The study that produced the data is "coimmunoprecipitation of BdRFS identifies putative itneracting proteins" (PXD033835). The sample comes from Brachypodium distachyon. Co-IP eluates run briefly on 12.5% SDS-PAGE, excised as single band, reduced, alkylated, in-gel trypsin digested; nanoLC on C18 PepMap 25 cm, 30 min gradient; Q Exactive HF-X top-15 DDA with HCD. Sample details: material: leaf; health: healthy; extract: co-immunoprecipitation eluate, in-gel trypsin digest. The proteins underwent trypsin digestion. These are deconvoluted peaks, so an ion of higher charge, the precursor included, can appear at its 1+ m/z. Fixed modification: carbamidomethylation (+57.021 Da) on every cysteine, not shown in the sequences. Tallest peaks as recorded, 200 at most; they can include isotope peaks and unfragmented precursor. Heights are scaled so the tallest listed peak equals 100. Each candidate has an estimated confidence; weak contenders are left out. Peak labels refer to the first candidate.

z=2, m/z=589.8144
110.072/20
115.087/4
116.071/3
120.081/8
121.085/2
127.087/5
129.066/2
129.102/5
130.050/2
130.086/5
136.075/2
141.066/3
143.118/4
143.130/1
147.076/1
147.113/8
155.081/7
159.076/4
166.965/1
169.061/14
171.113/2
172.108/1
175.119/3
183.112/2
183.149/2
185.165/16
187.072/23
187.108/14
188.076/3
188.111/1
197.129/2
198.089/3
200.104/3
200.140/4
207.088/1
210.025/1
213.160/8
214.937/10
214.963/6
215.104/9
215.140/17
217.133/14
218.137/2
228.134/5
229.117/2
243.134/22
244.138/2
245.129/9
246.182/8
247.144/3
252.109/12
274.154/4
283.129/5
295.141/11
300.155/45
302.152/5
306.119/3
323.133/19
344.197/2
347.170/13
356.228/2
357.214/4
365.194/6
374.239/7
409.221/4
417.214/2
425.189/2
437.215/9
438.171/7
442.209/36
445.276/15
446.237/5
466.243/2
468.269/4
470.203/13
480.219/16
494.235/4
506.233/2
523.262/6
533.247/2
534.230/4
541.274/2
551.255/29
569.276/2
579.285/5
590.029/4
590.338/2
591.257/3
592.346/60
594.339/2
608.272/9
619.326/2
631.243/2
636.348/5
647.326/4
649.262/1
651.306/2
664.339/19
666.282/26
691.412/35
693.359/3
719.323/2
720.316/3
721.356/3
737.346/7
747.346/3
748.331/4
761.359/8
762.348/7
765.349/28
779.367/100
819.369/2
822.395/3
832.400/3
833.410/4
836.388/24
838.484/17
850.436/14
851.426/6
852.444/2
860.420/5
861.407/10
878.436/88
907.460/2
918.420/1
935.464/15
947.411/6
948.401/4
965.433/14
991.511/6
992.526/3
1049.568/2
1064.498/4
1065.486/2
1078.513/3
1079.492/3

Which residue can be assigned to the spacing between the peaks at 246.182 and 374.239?
The match is glutamine (Q): gap 128.057, residue mass 128.059.

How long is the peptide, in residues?
Length: 11 residues.

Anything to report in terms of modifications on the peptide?
Nope.

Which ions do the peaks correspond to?
592.35 → y5+
691.41 → y6+
187.07 → b2+
323.13 → b4-H2O+
838.48 → y7+
445.28 → y4+
169.06 → b2-H2O+
347.17 → int. FAQ
470.20 → b5-H2O+
147.11 → y1+
120.08 → imm F
246.18 → y2+
374.24 → y3+
129.10 → y1-H2O+
302.15 → int. GPF
130.09 → y1-NH3+
446.24 → int. VFAQ
468.27 → y8++
357.21 → y3-NH3+
159.08 → a2+
188.08 → b2+ isotope
344.20 → int. PFV
356.23 → y3-H2O+
569.28 → b6-H2O+
121.09 → imm F isotope
1049.57 → y10+

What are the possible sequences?
EGGPFVFAQVK
Probability: 99%